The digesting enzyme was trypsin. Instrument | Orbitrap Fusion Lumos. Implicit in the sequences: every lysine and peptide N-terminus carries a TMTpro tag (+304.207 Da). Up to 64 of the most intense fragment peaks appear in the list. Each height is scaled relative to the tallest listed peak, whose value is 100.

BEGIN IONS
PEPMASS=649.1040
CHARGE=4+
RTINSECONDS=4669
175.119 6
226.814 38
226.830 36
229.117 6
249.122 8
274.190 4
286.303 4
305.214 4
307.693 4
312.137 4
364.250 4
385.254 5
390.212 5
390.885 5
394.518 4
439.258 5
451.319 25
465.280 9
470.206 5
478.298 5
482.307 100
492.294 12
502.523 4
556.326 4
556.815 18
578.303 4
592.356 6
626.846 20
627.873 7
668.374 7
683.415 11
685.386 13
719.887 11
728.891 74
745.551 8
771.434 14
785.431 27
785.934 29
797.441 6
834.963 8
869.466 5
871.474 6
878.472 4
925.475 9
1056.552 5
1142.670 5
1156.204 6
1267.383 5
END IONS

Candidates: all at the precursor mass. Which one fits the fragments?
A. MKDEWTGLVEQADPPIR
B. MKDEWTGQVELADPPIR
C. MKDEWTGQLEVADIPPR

MKDEWTGLVEQADPPIR, listed as A.

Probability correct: 0.99
Annotation: y4 482.307, b7++ 728.891, b8++ 13C 785.934, b8++ 785.431, b4++ 556.815, b3++ 492.294, b7-H2O++ 719.887, y8 925.475, y4-NH3 465.280, b9++ 834.963, y6 668.374, y1 175.119, int(VE) 229.117, y3 385.254, b13++ 1056.552, cleaved tag 305.214